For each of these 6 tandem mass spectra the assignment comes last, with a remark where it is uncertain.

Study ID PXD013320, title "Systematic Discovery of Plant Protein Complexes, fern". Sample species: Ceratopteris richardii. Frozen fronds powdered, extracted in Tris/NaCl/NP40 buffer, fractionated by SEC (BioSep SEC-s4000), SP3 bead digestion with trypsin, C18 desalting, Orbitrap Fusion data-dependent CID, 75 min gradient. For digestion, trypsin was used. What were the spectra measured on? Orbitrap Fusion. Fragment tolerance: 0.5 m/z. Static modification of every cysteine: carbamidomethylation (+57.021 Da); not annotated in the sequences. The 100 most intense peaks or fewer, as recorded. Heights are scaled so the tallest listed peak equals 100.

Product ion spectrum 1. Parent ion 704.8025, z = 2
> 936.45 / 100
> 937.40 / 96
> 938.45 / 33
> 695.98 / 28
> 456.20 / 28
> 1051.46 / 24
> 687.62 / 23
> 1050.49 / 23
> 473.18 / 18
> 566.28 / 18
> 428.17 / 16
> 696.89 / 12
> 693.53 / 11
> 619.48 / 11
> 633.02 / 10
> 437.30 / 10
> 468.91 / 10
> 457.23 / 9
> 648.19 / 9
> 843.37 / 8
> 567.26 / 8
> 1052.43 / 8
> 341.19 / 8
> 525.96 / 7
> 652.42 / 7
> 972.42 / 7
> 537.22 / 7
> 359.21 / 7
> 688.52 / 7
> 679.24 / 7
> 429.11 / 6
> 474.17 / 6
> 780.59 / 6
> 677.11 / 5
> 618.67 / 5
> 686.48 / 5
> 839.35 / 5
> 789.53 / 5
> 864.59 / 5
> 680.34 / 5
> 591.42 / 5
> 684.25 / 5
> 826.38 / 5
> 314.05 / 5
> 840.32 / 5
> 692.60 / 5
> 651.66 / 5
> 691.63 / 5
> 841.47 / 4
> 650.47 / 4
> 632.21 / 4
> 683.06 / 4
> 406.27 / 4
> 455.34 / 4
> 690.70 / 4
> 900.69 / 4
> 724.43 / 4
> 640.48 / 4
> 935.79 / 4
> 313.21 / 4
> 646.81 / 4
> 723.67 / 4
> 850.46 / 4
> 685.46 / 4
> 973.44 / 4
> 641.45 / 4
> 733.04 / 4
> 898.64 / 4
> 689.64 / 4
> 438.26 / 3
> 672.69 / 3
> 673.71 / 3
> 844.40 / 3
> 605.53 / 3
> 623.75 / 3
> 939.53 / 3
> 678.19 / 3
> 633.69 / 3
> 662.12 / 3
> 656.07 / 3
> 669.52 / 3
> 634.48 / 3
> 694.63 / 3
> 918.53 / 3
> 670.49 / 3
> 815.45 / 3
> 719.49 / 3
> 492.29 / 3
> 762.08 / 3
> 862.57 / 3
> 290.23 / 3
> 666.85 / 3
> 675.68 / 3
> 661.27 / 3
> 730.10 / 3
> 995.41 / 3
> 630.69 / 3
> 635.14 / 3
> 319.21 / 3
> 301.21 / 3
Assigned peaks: y2 +DR (290.23), y3 +F (437.30), y4 +E (566.28), y6 +CI (839.35), y7 +P (936.45), y7^2 (468.91), y8 +N (1050.49), b3 +N[+0.9840]GW (359.21), b4 +N (473.18), b7 +PCI (843.37), b8 +E (972.42), b3-18 (341.19), b4-17 (456.20), b7-17 (826.38), parent-18^2 (695.98), y3+i (438.26), b4-17+i (457.23), b4+i (474.17), y4+i (567.26), b7+i (844.40), b8+i (973.44)
Suggested sequence: N[+0.9840]GWNPCIEFDR, 95%

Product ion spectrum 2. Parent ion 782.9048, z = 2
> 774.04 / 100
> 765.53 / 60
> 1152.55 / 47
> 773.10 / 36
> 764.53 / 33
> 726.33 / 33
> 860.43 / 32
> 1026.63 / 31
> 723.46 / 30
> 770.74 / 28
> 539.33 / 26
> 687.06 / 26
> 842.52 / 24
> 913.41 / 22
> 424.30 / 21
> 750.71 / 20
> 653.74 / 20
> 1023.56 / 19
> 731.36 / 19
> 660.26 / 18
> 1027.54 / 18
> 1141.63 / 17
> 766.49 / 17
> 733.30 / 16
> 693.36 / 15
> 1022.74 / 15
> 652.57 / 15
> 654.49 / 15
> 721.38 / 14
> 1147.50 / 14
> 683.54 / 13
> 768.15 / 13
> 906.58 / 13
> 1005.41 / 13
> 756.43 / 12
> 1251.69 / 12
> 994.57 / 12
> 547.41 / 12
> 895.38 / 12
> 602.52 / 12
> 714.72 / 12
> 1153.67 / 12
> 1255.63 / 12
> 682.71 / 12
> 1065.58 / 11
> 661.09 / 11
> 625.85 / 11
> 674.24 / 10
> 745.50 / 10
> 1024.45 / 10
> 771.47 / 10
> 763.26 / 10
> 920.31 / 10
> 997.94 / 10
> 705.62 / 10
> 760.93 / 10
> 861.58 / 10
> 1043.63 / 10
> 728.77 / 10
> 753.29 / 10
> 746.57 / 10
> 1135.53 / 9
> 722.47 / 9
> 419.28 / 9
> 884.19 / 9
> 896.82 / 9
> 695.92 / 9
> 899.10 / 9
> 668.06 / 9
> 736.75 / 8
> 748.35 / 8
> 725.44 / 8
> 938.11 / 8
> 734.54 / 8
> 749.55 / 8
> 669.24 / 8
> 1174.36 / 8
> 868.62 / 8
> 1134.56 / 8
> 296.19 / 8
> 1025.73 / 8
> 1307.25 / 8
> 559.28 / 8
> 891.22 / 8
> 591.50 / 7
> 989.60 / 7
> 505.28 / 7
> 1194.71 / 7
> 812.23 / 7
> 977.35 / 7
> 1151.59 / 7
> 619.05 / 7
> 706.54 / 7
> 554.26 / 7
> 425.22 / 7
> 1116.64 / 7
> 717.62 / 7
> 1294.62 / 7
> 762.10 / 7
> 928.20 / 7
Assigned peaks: y3 +NYK (424.30), y4 +N[+0.9840] (539.33), y6 +AL (723.46), y7 +H (860.43), y8 +Y (1023.56), y9 +E (1152.55), y10 +V (1251.69), y12^2 +SL (726.33), b7 (842.52), b9 +AL (1026.63), b10 +N[+0.9840] (1141.63), b11 +N (1255.63), y9-18 (1134.56), y9-17 (1135.53), b3-18 (296.19), parent-18^2 (774.04), y3+i (425.22), y7+i (861.58), y8+i (1024.45), b9+i (1027.54), y9+i (1153.67)
Suggested sequence: ISLVEYHALN[+0.9840]NYK, 90%; else ISLVEYHALNN[+0.9840]YK, 5%
Localization is not certain.

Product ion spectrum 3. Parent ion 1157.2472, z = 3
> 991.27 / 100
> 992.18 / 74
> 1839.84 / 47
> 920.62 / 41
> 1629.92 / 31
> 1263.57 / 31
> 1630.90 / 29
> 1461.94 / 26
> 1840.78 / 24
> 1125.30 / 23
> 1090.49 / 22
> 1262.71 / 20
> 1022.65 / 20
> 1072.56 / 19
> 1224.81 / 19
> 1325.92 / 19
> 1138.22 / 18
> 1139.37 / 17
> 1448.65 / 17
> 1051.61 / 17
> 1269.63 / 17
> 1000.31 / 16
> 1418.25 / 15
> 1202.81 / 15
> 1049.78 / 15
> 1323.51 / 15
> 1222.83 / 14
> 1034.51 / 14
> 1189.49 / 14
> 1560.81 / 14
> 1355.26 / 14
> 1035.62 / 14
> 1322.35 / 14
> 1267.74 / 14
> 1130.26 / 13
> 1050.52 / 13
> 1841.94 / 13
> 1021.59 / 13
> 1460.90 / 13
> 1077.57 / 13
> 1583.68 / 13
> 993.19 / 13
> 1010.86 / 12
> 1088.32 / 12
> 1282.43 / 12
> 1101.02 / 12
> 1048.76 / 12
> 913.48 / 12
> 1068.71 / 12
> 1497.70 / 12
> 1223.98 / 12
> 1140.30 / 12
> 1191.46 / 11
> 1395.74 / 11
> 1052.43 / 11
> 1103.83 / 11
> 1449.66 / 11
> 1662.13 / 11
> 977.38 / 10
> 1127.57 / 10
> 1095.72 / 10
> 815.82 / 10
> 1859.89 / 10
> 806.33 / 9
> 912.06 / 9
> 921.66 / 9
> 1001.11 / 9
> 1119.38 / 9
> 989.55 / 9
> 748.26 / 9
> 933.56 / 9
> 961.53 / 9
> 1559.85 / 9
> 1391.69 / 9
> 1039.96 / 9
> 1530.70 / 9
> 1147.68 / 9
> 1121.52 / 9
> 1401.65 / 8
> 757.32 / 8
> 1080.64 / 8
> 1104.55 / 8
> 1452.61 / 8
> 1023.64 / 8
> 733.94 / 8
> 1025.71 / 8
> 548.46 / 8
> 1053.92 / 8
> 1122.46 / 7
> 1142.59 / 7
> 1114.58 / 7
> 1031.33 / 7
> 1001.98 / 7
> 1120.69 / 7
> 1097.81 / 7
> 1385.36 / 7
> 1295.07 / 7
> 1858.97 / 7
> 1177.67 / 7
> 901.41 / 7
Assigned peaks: y10 (1034.51), y12 +VE (1262.71), y13 +E (1391.69), y14 +G (1448.65), y17 +PYM (1839.84), y17^2 (920.62), b10 (961.53), b11 +E (1090.49), b16 (1629.92), b21^2 (1104.55), b25^2 (1325.92), b32^2 (1662.13), y19-18^2 (1025.71), b11-18 (1072.56), b27-18^2 (1395.74), y9 or a10 (933.56), y14+i (1449.66), b16+i (1630.90), y17+i (1840.78)
Suggested sequence: TLPVHSPATGEVLVEVPYMGEVETNSAINEASK isolated at M+1, 90%

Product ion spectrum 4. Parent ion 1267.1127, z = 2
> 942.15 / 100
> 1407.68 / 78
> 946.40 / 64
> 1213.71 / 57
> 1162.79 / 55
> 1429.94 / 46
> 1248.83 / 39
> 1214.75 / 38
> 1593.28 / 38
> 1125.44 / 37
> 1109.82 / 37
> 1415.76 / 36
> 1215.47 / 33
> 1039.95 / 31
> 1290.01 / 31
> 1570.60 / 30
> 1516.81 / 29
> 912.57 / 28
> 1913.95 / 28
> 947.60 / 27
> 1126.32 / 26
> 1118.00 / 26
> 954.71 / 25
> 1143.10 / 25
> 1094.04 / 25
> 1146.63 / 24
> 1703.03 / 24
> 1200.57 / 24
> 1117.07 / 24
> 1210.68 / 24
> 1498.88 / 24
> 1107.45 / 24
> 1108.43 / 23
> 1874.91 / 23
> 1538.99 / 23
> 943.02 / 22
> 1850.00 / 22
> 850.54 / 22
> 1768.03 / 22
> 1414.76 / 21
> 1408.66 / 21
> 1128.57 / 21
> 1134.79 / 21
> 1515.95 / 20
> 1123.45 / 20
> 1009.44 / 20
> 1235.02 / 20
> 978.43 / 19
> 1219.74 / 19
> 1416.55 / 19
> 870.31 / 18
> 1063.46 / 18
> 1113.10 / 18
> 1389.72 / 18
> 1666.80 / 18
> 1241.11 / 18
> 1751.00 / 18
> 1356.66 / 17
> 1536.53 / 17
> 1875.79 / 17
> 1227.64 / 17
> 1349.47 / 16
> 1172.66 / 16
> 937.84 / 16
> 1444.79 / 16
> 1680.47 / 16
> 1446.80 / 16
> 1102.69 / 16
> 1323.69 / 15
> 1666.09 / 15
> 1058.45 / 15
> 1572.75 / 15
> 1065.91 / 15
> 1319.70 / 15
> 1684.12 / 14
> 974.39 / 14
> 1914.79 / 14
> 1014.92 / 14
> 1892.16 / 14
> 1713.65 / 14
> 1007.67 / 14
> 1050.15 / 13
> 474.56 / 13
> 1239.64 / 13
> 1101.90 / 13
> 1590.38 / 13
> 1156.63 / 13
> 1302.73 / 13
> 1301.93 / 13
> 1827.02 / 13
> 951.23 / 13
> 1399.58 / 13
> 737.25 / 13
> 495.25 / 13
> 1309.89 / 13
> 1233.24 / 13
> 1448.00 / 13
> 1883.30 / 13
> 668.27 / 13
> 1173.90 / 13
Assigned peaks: y7 (737.25), y8 +I (850.54), y13 (1407.68), y14 +E (1536.53), y17 +FTE (1913.95), b10 (1125.44), b12 +PT (1323.69), b9-18 (978.43), b10-18 (1107.45), b10+i (1126.32), y13+i (1408.66), y17+i (1914.79)
Suggested sequence: YALLGTFTEEPTTEEITAAFDGR isolated at M+1, 70%; else something else, 30%

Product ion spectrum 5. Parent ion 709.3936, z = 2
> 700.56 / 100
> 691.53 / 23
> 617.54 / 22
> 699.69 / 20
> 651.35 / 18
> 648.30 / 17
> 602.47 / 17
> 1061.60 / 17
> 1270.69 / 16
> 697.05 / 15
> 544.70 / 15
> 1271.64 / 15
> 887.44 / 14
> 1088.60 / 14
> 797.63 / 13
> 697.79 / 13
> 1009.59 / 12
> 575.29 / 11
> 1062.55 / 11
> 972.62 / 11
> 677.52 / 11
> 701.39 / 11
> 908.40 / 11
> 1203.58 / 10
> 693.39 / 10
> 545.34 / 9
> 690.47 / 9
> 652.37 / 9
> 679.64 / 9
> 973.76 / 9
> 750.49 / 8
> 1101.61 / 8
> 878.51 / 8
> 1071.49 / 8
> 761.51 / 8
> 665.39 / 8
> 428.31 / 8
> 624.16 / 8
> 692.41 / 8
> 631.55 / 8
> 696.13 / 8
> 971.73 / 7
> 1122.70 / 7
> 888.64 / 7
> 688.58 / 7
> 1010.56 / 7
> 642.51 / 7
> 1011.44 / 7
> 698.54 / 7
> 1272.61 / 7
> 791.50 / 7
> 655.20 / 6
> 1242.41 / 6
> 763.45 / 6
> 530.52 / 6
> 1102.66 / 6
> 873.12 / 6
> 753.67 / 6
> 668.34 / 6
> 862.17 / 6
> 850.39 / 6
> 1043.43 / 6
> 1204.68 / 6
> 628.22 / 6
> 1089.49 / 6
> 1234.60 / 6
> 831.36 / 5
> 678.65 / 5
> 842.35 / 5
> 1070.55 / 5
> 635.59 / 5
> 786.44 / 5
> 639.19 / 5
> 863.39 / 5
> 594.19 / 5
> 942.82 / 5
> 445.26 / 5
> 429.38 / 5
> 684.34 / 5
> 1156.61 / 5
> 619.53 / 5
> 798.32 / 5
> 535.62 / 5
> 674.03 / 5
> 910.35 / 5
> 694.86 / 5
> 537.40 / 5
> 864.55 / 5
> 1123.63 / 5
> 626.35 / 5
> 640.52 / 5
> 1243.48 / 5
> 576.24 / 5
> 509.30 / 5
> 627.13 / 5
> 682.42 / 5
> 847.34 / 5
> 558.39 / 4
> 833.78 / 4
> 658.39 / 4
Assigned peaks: y4 (445.26), y7 +EIV (786.44), y8 +T (887.44), b9 (972.62), b12 +QAV (1270.69), y4-17 (428.31), b9+i (973.76), b12+i (1271.64)
Suggested sequence: AVMEVTEIVQAVK isolated at M+1, 98%

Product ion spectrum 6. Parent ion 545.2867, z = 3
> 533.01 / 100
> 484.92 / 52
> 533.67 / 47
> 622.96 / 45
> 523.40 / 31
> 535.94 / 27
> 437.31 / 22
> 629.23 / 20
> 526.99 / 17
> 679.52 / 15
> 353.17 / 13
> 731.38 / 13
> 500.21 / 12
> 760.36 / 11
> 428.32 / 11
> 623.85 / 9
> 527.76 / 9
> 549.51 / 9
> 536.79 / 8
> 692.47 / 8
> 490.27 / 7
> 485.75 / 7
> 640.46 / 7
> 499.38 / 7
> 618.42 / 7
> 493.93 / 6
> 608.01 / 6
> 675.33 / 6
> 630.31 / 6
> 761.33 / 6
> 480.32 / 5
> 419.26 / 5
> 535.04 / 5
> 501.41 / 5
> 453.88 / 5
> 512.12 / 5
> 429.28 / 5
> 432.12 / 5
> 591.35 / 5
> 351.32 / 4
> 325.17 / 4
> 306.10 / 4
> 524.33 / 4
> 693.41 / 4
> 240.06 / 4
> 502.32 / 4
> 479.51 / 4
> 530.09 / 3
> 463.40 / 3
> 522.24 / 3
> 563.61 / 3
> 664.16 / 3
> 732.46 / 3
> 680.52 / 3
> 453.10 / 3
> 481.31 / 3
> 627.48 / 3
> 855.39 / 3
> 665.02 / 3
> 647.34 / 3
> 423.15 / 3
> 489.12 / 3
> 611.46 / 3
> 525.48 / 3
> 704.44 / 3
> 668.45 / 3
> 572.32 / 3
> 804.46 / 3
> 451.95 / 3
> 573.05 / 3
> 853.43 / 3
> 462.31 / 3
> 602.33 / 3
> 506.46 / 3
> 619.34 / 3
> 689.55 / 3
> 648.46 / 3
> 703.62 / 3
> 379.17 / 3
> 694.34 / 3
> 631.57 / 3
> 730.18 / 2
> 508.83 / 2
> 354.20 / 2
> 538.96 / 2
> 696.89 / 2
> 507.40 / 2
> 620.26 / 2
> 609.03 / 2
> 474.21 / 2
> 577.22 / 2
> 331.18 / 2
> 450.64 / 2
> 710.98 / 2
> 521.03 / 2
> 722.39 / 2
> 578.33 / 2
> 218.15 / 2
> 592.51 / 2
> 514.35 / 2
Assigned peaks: y2 +MR (306.10), y3 +I (419.26), y6 +GAA (618.42), y7 +G (675.33), y9^2 +PT (437.31), b5 (647.34), b6 +L (760.36), y9-18^2 (428.32), y10-18^2 (484.92), y11-18^2 (549.51), y12-18^2 (622.96), y13-18^2 (679.52), b3-18 (353.17), b4-18 (500.21), b5-18 (629.23), b4-18+i (501.41), y6+i (619.34), b6+i (761.33)
Suggested sequence: EQIFELPTGGAAIMR isolated at M+1, 99%